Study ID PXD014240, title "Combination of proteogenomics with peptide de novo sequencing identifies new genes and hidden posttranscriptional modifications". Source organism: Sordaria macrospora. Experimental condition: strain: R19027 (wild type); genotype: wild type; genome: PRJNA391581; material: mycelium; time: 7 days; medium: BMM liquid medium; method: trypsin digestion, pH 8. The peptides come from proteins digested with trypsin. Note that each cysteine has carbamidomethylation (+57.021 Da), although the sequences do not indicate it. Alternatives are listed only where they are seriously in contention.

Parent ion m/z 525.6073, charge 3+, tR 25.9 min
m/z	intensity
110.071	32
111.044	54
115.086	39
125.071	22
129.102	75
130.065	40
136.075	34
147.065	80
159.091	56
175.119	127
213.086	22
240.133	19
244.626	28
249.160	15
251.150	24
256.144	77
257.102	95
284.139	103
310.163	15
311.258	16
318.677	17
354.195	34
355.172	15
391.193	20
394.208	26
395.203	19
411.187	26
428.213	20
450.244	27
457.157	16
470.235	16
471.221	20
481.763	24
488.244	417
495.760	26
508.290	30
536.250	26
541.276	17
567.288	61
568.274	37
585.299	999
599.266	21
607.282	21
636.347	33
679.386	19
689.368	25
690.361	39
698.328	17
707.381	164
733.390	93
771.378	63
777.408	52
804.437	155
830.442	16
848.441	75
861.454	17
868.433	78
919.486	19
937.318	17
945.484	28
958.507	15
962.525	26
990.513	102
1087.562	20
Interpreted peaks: {"y1": 175.119, "y3": 391.193, "y4": 488.244, "y4++": 244.626, "y5": 585.299, "y6": 771.378, "y7": 868.433, "y8++": 470.235, "b3": 395.203, "b4": 508.290, "b5": 636.347, "b5++": 318.677, "b6": 707.381, "b6++": 354.195, "b7": 804.437, "b8": 990.513, "b8++": 495.760, "b9": 1087.562, "y4-NH3": 471.221, "y5-H2O": 567.288, "y5-NH3": 568.274, "b2-H2O": 240.133, "b5-NH3++": 310.163, "b6-H2O": 689.368, "b6-NH3": 690.361, "b7-NH3++": 394.208, "a6": 679.386, "a8": 962.525, "internal-HL": 251.150, "internal-PW-CO": 256.144, "internal-PW": 284.139, "internal-PPTD": 411.187, "internal-HLQA": 450.244, "imm H": 110.071, "imm W": 159.091}
Plausible peptides:
1) KEHLQAPWPPTDR [0.99]
Modified residues: none
Chemical formula: C71H107N21O20
Monoisotopic mass: 1573.8001 Da
Explained intensity: 75%
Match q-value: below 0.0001
From protein: DUF676 domain-containing protein (SMACR_07853, A0A8S8ZFI6)
Location: 75-87
Precursor neutral mass: 1573.800 Da